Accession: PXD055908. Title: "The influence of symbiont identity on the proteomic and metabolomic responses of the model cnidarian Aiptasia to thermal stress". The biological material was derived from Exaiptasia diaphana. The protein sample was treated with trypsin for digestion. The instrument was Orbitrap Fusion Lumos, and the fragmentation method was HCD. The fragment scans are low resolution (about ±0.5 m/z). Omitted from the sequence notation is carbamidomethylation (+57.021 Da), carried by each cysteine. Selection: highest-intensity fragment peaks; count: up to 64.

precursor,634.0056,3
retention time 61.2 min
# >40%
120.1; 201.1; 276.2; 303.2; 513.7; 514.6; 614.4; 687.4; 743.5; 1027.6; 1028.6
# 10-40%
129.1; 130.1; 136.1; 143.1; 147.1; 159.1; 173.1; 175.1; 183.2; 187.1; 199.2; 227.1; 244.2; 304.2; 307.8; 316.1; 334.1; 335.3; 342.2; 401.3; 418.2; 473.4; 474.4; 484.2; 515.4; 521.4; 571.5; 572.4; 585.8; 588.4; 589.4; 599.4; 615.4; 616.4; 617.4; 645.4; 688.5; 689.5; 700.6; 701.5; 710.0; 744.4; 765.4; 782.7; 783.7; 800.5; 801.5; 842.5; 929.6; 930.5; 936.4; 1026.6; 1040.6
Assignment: LSITSIDIQSVEPVDQR
Match confidence: confident, 99%
Formula: C81H138N22O30 | Monoisotopic mass: 1898.9949 Da | Precursor error: +0.0 ppm | Explained intensity: 24% | Bond coverage: 8 of 16 | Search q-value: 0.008 | Precursor neutral mass: 1898.995 Da
Peak annotations: 614.4 [y5]; 303.2 [y2]; 201.1 [b2]; 743.5 [y6 or y13++]; 929.6 [y8]; 175.1 [y1]; 307.8 [y5++]; 842.5 [y7]; 183.2 [b2-H2O]; 418.2 [y3]; 1040.6 [b10-H2O or y9-NH3]; 173.1 [a2]; 585.8 [y10++]